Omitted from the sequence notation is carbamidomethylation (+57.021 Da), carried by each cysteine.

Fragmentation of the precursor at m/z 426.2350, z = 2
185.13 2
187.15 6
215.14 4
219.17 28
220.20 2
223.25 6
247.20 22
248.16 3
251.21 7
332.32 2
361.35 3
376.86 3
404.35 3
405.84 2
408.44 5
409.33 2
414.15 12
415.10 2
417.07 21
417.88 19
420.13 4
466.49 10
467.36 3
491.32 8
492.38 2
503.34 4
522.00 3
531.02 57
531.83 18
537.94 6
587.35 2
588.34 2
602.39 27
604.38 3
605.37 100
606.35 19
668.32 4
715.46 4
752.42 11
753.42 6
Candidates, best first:
- VFNSGVTK (99%)
Elemental formula: C38H62N10O12
Calculated monoisotopic mass: 850.4549 Da
Intensity explained: 53%
Cleavages seen: 5 of 7
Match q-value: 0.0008
Measured neutral mass: 850.455 Da
Order not shown by the fragments: G5-V6, T7-K8
Matched peaks:
185.13 2 ?
187.15 6 ?
215.14 4 ?
219.17 28 a2
220.20 2 ?
223.25 6 ?
247.20 22 b2
248.16 3 y2
251.21 7 ?
332.32 2 ?
361.35 3 b3
376.86 3 y7^2+
404.35 3 y4
405.84 2 ?
408.44 5 ?
409.33 2 ?
414.15 12 ?
415.10 2 ?
417.07 21 precursor-H2O^2+
417.88 19 ?
420.13 4 ?
466.49 10 ?
467.36 3 ?
491.32 8 y5
492.38 2 y5 isotope
503.34 4 ?
522.00 3 ?
531.02 57 ?
531.83 18 ?
537.94 6 ?
587.35 2 ?
588.34 2 y6-NH3
602.39 27 ?
604.38 3 b6
605.37 100 y6
606.35 19 y6 isotope
668.32 4 ?
715.46 4 ?
752.42 11 y7
753.42 6 y7 isotope

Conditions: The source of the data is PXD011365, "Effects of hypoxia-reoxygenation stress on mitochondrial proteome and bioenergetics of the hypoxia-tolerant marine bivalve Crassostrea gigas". Sample species: Magallana gigas. Sample details: material: gill mitochondria; extract: phosphoprotein-enriched mitochondrial proteins. Peptides were produced with trypsin as the protease. MS2 resolution: low (0.5 m/z tolerance).